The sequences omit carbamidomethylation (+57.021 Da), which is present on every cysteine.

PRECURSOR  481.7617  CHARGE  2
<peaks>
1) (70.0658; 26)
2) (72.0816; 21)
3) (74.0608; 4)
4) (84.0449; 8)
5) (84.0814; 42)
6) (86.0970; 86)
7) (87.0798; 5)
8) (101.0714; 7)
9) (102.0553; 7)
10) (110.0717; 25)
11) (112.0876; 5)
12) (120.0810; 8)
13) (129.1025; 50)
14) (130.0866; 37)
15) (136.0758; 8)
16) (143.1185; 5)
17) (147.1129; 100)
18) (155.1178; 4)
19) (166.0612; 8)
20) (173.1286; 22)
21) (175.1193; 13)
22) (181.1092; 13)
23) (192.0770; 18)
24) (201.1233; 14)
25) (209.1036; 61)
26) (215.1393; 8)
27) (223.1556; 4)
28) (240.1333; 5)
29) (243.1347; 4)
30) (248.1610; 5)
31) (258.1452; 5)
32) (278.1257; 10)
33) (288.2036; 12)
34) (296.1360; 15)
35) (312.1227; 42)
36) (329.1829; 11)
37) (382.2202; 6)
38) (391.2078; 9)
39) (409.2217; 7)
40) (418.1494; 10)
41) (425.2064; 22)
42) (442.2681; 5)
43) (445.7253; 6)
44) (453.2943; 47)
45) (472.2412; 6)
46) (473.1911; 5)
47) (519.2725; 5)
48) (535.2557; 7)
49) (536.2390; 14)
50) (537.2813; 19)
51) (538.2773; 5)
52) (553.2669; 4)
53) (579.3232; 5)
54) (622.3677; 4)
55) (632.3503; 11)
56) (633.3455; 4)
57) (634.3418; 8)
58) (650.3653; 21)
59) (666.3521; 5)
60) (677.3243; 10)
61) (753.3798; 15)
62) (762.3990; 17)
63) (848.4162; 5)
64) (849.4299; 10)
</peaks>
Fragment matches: 147.1129 = y1 +K; 634.3418 = y6; 762.3990 = y8 +GA; 849.4299 = y9 +S; 201.1233 = b2 +LS; 258.1452 = b3 +G; 329.1829 = b4 +A; 129.1025 = y1-H2O; 130.0866 = y1-NH3; 240.1333 = b3-H2O; 173.1286 = a2; 74.0608 = imm. T; 84.0449 = imm. E-H2O; 84.0814 = imm. K-NH3; 86.0970 = imm. L/I; 102.0553 = imm. E
Suggested sequence: LSGAGSETLK [confident]
PTMs: none
Precursor mass error: +0.9 ppm
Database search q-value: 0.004
Protein: Iron-sulfur cluster transfer protein NUBPL (NUBPL, Q8TB37)
Taxon: Homo sapiens
Peptide ends: one end was not made by the enzyme
Order not fixed by the main ion series: G5-L9

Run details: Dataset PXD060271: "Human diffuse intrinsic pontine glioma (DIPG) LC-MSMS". Sample from Homo sapiens. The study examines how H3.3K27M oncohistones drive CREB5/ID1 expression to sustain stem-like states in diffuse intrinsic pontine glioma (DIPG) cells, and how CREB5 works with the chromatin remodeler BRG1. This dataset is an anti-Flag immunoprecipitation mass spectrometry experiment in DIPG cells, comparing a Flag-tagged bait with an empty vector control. Digested with trypsin. The peptide ions were fragmented by HCD; the mass spectrometer was Q Exactive HF.